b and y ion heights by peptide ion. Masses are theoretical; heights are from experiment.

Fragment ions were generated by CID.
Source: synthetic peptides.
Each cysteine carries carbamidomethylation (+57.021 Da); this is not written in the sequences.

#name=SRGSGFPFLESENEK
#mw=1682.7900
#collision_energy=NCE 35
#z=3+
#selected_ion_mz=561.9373
m/e, RA, annotation
276.155, 2, y2
345.172, 23, b7(2+)
368.161, 4, y6(2+)
390.198, 12, y3
418.706, 35, b8(2+)
424.703, 32, y7(2+)
475.248, 100, b9(2+)
519.241, 17, y4
539.769, 77, b10(2+)
546.764, 46, y9(2+)
583.285, 16, b11(2+)
592.284, 44, b6
606.273, 74, y5
647.807, 17, b12(2+)
648.809, 2, y11(2+)
704.828, 7, b13(2+)
735.316, 90, y6
769.350, 14, b14(2+)
836.405, 35, b8
848.400, 37, y7
949.489, 6, b9
995.468, 7, y8
1092.521, 1, y9

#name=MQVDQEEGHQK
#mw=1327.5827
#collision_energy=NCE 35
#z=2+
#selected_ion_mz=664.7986
m/e, RA, annotation
260.106, 45, b2
275.171, 9, y2
359.175, 17, b3
412.230, 6, y3
428.201, 3, y7(2+)
469.252, 27, y4
474.202, 18, b4
485.715, 4, y8(2+)
527.717, 1, b9(2+)
535.249, 34, y9(2+)
591.746, 6, b10(2+)
598.294, 27, y5
599.278, 25, y10(2+)
602.260, 9, b5
727.337, 21, y6
731.303, 7, b6
855.396, 36, y7
860.345, 11, b7
917.367, 4, b8
970.422, 87, y8
1054.426, 28, b9
1069.491, 100, y9
1182.484, 13, b10
1197.549, 2, y10

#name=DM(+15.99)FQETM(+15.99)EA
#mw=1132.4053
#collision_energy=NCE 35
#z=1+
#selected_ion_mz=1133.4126
m/e, RA, annotation
410.138, 2, b3
467.181, 4, y4
538.197, 6, b4
596.223, 5, y5
667.239, 23, b5
724.282, 9, y6
768.287, 21, b6
871.350, 23, y7
915.322, 37, b7
1018.386, 2, y8
1044.365, 100, b8

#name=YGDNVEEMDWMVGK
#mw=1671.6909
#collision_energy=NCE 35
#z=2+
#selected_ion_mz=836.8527
m/e, RA, annotation
303.203, 7, y3
336.119, 2, b3
434.243, 12, y4
450.162, 5, b4
549.230, 19, b5
620.323, 20, y5
678.273, 6, b6
726.810, 1, y12(2+)
735.349, 19, y6
755.321, 2, y13(2+)
807.316, 7, b7
866.390, 24, y7
938.356, 4, b8
995.432, 35, y8
1053.383, 12, b9
1124.475, 100, y9
1223.543, 13, y10
1239.462, 7, b10
1337.586, 6, y11
1370.503, 8, b11
1452.613, 9, y12
1469.571, 24, b12
1509.635, 1, y13
1526.593, 2, b13